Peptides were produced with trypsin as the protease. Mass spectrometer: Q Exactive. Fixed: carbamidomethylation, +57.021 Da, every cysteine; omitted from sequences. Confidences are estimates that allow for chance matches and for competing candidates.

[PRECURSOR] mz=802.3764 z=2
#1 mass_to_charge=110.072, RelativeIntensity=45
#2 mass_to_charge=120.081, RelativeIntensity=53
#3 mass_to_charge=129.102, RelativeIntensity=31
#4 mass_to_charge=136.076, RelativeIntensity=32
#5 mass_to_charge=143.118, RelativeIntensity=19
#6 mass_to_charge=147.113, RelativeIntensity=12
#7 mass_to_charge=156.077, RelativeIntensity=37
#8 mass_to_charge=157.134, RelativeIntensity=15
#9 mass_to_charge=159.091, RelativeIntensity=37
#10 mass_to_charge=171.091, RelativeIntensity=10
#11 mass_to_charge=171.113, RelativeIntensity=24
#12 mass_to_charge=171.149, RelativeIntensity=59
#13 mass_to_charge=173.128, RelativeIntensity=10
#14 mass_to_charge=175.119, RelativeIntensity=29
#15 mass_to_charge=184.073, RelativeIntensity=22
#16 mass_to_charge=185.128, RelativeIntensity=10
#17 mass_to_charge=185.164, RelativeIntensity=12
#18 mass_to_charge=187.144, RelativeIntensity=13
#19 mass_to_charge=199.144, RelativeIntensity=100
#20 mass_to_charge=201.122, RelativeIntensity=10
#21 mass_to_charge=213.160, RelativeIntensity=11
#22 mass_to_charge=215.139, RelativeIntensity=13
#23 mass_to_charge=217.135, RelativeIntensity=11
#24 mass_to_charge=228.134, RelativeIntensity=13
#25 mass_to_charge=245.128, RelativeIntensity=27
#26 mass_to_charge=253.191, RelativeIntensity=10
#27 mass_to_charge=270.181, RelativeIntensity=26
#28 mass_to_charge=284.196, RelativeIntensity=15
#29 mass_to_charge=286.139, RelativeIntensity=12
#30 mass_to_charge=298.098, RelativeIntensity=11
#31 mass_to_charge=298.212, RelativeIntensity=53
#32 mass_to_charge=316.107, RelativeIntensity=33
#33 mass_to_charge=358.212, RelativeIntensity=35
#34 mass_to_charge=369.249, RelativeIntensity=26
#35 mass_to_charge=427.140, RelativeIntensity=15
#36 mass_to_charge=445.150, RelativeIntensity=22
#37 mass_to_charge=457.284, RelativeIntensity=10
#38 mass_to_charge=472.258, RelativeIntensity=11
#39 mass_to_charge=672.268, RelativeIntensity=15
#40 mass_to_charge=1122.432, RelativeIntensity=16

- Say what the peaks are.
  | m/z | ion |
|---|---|
| 156.077 | y1 +H |
| 316.107 | y2 +C |
| 445.150 | y3 +E |
| 1122.432 | y9 |
| 199.144 | b2 +VV |
| 298.212 | b3 +V |
| 369.249 | b4 +A |
| 298.098 | y2-H2O |
| 427.140 | y3-H2O |
| 171.149 | a2 |
| 143.118 | internal VA-CO |
| 157.134 | internal AI-CO |
| 171.113 | internal VA |
| 185.128 | internal AI |
| 228.134 | internal NI |
| 270.181 | internal VVA |
| 284.196 | internal VAI |
| 286.139 | internal IGD |
| 110.072 | Imm-H |
| 120.081 | Imm-F |

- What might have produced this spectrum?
  VVVAIGDFMNIECH, 0.99